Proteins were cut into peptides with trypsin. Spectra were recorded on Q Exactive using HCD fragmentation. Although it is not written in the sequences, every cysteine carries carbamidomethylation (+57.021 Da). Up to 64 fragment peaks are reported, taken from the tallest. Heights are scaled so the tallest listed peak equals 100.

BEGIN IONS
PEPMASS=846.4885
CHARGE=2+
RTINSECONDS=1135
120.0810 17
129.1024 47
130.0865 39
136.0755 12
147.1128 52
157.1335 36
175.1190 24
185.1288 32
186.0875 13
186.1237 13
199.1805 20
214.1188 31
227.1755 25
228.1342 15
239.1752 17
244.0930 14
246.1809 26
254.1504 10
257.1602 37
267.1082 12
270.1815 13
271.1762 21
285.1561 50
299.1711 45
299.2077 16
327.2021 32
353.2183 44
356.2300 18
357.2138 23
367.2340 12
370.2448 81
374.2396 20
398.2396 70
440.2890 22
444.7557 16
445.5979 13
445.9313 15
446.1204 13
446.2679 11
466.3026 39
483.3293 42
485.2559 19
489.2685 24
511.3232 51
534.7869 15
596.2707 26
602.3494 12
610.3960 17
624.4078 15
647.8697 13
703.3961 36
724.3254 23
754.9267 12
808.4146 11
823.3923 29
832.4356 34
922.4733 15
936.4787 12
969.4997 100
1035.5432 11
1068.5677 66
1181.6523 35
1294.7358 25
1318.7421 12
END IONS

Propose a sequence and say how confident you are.
LAGGVLLVHETLDQVK
Conf.: confident

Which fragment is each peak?
129.1024 y1-H2O; 130.0865 y1-NH3; 147.1128 y1; 157.1335 a2; 185.1288 b2; 186.0875 AGG internal; 199.1805 LL-CO internal; 214.1188 GGV internal; 227.1755 LL internal; 228.1342 QV internal; 244.0930 DQ internal; 246.1809 y2; 267.1082 HE internal; 270.1815 GVL internal; 271.1762 a4; 285.1561 AGGV internal; 299.1711 b4; 327.2021 GGVL internal; 356.2300 y3-H2O; 357.2138 y3-NH3; 370.2448 a5; 374.2396 y3; 398.2396 b5; 483.3293 a6; 485.2559 y8++; 489.2685 y4; 511.3232 b6; 534.7869 y9++; 602.3494 y5; 624.4078 b7; 647.8697 y11++; 703.3961 y6; 832.4356 y7; 969.4997 y8; 1068.5677 y9; 1181.6523 y10; 1294.7358 y11; 1318.7421 b13

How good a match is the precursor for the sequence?
The error is +0.4 ppm relative to the theoretical m/z of 846.4882.

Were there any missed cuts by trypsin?
No missed cleavages.

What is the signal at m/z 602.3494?
m/z 602.3494 is labelled y5, which refers to the last 5 residues (LDQVK), charge 1+.